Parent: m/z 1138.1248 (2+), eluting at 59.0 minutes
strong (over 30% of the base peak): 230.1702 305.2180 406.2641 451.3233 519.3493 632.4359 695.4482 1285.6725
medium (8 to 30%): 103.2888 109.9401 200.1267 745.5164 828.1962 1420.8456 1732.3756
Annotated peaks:
ion	m/z
intact tag	305.2180
b1+	406.2641
y1+	451.3233
b2+	519.3493
b3+	632.4359
y3+	695.4482
b4+	745.5164
Interpretation: (+304.21)-TIILMDPFDDDLMK(+304.21)
Probability correct: 0.90
Mass error: +9.4 ppm
Backbone bonds with an ion: 6 of 13
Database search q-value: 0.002
Protein match: Long-chain-fatty-acid--CoA ligase 5 (Acsl5, Q8JZR0)
Taxon: Mus musculus
Precursor neutral mass: 2274.235 Da

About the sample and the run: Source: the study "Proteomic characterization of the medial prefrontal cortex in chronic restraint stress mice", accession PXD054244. Sample: Mus musculus. Conditions of this sample: material: medial prefrontal cortex. The digestion used trypsin. MS/MS acquired on Orbitrap Fusion Lumos.